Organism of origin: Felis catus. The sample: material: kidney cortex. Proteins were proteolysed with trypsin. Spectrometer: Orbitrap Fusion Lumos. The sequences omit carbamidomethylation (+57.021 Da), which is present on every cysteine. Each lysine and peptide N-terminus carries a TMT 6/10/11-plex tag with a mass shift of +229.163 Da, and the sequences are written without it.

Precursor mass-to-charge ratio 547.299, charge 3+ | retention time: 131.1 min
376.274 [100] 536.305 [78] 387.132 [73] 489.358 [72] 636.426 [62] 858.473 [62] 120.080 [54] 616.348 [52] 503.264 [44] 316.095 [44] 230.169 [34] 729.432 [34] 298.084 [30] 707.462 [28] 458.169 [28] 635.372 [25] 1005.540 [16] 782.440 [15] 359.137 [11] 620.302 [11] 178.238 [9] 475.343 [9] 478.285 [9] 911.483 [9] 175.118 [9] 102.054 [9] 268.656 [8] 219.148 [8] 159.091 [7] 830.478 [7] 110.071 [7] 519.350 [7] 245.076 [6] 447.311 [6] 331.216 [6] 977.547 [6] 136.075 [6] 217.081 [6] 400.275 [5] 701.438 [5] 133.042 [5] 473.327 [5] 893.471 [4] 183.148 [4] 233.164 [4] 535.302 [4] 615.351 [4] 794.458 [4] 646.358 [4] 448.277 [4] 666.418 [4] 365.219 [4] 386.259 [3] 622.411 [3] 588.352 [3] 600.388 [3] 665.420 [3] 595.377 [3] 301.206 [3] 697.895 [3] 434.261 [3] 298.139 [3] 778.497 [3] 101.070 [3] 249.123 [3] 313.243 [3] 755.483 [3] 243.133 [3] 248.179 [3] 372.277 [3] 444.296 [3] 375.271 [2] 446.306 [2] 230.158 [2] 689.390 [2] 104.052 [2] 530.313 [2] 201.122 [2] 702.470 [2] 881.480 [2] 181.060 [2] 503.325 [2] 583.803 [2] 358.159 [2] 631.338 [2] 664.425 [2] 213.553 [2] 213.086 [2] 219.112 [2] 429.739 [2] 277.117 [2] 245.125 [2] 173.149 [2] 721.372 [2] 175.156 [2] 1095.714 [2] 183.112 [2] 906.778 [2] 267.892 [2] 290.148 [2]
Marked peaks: 376.274 is y1 +K; 635.372 is y3 +MQ; 301.206 is b1 +A; 400.275 is b2 +V; 616.348 is b4 +SE; 729.432 is b5 +I; 372.277 is a2; 588.352 is a4; 701.438 is a5; 101.070 is imm(Q); 102.054 is imm(E); 104.052 is imm(M); 230.169 is whole tag
Best candidate: AVSEIM[+15.9949]EMQK
Conf.: 75%
Could also be: AVSEIEM[+15.9949]MQK (confidence 20%)
Two adjacent residues could be the other way round.
Observed mass: 1638.875 Da